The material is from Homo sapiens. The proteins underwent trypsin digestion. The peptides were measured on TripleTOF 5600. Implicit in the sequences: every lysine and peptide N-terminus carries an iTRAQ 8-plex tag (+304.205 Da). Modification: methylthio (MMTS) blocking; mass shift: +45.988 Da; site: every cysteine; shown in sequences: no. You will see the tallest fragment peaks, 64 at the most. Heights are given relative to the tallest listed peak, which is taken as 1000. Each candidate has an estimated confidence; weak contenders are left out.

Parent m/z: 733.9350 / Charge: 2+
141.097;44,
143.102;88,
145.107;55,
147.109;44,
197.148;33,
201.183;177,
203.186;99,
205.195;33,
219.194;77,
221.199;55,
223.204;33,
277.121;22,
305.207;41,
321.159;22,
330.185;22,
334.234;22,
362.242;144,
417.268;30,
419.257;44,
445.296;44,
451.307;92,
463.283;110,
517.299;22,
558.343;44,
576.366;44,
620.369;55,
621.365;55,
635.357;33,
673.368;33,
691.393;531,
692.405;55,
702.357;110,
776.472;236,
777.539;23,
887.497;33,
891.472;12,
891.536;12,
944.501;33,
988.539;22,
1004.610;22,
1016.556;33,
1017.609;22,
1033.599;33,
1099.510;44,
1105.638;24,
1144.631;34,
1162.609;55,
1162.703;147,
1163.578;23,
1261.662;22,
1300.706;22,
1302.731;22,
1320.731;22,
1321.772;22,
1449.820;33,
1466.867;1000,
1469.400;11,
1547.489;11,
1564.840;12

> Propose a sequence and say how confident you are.
GTLDPVEK
Estimated confidence: 0.99

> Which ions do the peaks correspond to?
334.234	a_1+
463.283	b_2+
576.366	b_3+
691.393	b_4+
776.472	y_4+
1004.610	y_6+
1016.556	b_7+
1105.638	y_7+
1466.867	prec+

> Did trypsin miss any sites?
Missed sites: 0.